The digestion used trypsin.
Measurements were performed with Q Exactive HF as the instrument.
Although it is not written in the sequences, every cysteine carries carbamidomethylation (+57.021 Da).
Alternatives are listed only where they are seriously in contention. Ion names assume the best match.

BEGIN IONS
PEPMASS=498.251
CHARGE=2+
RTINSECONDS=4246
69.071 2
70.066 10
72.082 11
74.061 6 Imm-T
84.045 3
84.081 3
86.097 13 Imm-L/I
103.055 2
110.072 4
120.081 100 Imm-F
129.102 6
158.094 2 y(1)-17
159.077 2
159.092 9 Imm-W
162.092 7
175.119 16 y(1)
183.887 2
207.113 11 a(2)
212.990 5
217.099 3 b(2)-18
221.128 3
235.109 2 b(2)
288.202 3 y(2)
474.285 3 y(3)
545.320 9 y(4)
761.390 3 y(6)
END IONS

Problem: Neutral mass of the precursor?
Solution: 994.487 Da, where the mass equals 2 times (m/z − 1.00728).

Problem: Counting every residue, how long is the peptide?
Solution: Residues: 8.

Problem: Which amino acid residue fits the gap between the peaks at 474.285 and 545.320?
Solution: The gap is 71.035, which matches alanine (A), residue mass 71.037.

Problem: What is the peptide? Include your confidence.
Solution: FSTDAWLR
Estimated confidence: almost certain
Other possibilities: none in contention